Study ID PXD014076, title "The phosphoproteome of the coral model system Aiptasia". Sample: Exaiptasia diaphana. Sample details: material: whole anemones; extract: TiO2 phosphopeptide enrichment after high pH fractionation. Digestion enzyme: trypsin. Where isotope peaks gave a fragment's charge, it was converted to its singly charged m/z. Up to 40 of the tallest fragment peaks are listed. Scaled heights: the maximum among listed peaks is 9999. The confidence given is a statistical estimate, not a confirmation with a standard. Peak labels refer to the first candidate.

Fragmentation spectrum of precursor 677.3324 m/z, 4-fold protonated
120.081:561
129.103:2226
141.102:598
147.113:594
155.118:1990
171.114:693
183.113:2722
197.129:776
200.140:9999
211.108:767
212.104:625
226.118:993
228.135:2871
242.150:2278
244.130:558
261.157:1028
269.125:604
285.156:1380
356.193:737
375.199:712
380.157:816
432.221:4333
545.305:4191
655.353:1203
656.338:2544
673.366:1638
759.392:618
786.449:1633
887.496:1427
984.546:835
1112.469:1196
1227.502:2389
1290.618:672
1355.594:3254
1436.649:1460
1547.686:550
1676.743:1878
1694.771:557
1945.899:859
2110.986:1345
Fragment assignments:
- y1, 147.11
- y2, 261.16
- y3, 375.20
- y4, 432.22
- y5, 545.31
- y6, 673.37
- y7, 786.45
- y8, 887.50
- y9, 984.55
- b2, 228.14
- b3, 285.16
- b4, 356.19
- b11, 1227.50
- b12, 1355.59
- y1-H2O, 129.10
- y2-NH3, 244.13
- y6-NH3, 656.34
- y18-NH3, 1945.90
- b2-NH3, 211.11
- b13-H2O, 1436.65
- a2, 200.14
- int(LG), 171.11
- int(VP), 197.13
- int(PN), 212.10
- int(LQ), 242.15
- int(PNG), 269.13
- imm. F, 120.08
Peptide call: NLGALQFTNDDKVPNGPTLQIGNNK, carrying a calcium ion in place of two protons (+37.947 Da) at an undetermined site [good, 90%]